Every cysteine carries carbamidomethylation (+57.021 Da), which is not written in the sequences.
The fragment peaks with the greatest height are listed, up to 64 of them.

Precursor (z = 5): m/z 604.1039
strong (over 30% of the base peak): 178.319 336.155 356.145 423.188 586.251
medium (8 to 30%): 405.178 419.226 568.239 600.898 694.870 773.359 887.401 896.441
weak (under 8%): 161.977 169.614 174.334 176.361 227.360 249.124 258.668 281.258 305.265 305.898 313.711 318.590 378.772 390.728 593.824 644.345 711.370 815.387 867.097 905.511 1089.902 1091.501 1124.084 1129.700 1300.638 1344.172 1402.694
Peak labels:
356.145 → y3
419.226 → c4
773.359 → z7
694.870 → c14^2
887.401 → z8
867.097 → z25^3
815.387 → z15^2
644.345 → c13^2
593.824 → c12^2
Interpretation: KADSSPVKAGVETTTPSKQSNNKYAASSY
ID confidence: 0.90
Other contenders: none found
Mods: none; Elemental formula: C128H206N36O48; Error: +1.5 ppm; Bonds covered: 7 of 28; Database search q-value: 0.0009; Measured neutral mass: 3015.483 Da

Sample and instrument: The sample was prepared from Homo sapiens. Conditions of this sample: method: Orbitrap Fusion Lumos, chymotrypsin digest, EThcD. Cleavage enzyme: chymotrypsin. Fragmentation technique: EThcD.